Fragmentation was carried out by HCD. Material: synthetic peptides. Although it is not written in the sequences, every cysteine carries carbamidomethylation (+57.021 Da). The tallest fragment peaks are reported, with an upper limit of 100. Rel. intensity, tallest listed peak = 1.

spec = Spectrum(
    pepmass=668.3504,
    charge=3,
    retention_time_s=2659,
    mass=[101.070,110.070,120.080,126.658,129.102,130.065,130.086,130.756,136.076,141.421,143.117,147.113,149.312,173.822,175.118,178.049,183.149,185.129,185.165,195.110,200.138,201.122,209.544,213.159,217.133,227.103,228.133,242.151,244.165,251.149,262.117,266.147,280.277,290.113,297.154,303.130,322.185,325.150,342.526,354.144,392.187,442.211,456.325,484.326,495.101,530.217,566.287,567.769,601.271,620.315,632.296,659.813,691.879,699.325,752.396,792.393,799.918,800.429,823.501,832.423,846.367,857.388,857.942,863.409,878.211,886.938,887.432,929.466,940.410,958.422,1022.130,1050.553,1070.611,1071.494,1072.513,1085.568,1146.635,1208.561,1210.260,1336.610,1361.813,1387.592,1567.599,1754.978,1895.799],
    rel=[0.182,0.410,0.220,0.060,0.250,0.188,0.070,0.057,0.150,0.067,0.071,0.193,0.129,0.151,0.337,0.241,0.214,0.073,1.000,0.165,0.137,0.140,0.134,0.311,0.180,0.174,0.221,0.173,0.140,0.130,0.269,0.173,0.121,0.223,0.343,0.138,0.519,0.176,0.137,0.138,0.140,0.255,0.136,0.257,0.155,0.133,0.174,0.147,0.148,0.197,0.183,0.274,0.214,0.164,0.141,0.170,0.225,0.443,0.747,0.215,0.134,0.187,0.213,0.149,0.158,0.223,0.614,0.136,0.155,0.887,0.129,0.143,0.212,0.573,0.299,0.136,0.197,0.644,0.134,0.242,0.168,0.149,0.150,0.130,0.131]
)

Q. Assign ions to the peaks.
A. immonium Q at 101.070 | immonium H at 110.070 | immonium F at 120.080 | immonium Y at 136.076 | y1 at 175.118 | a2 at 185.165 | b2 at 213.159 | y2 at 322.185 | y10-H2O^2 at 659.813 | b15-H2O^2 at 832.423 | y15-H2O^2 at 886.938 | y15-NH3^2 at 887.432 | y7-H2O at 940.410 | y7 at 958.422 | y8 at 1071.494 | y9 at 1208.561 | y10 at 1336.610

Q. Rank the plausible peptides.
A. {"LVQGGVIQHITNEYEFR": "99%"}

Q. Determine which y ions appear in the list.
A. y1, y2, y7, y8, y9 and y10.

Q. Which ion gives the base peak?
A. The identity of the m/z 185.165 peak is a2: the first 2 residues (LV), charge 1+, minus CO.

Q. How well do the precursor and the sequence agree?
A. The error is +1.1 ppm relative to the theoretical m/z of 668.3497.